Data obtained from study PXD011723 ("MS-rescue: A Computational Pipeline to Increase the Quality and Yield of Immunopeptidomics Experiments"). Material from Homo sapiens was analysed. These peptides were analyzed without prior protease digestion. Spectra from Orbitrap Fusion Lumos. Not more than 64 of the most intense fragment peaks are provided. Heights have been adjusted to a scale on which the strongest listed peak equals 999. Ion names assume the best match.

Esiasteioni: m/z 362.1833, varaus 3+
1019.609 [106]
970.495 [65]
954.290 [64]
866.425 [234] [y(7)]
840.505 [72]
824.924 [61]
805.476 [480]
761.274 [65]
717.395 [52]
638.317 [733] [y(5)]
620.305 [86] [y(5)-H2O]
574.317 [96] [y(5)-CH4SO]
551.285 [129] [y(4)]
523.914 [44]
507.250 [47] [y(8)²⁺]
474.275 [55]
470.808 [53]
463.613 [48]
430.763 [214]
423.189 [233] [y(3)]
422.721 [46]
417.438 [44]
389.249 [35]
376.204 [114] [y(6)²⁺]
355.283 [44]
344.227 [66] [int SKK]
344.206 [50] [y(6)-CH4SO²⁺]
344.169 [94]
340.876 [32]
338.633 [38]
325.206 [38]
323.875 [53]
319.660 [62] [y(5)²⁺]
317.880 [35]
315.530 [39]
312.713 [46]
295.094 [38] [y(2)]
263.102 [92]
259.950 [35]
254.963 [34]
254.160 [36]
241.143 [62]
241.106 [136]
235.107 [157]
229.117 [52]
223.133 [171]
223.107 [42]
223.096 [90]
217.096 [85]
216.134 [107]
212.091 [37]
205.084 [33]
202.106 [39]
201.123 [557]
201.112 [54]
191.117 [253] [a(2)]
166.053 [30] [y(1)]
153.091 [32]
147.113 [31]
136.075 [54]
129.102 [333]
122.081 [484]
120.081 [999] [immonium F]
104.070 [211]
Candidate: AFDISKKEM[Oxidation] - high
Chemical formula: C47H77N11O16S; Monoisotopic mass: 1083.5270 Da; Cleavages seen: 8 of 8; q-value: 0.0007; Organism: Homo sapiens; Neutral mass: 1083.528 Da; Residues whose order the peaks leave open: none